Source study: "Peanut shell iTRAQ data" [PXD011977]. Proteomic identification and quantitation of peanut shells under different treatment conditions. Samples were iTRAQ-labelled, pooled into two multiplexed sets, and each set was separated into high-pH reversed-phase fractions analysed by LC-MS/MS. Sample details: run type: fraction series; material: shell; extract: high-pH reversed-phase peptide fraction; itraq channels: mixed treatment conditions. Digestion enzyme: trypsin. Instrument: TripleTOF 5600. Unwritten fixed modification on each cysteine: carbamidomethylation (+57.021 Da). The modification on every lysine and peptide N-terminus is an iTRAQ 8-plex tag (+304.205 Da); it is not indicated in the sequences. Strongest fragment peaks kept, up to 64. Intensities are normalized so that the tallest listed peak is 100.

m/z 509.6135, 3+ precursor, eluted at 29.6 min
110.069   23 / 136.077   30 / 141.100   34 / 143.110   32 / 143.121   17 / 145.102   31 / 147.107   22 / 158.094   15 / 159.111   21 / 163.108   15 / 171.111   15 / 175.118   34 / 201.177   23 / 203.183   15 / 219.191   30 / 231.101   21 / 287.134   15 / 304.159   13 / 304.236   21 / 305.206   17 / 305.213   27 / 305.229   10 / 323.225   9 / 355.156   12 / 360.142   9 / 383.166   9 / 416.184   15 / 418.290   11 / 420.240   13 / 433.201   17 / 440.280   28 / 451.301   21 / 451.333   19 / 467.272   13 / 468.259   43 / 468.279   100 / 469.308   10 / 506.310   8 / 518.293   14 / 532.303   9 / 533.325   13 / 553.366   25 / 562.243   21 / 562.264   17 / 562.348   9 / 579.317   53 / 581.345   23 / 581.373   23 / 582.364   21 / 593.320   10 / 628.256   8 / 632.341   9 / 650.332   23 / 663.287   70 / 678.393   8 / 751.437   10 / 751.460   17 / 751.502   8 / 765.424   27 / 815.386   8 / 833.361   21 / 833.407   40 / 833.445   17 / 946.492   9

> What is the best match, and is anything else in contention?
  YLLGITEEER - 99%

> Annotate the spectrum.
* 175.12 = y_1
* 304.16 = y_2
* 433.20 = y_3
* 562.24 = y_4
* 663.29 = y_5
* 833.41 = y_7
* 946.49 = y_8
* 468.28 = b_1
* 581.37 = b_2
* 751.46 = b_4
* 158.09 = y_1-NH3
* 287.13 = y_2-NH3
* 416.18 = y_3-NH3
* 815.39 = y_7-H2O
* 440.28 = a_1
* 553.37 = a_2
* 360.14 = internal TEE
* 136.08 = imm. Y
* 305.21 = tag ion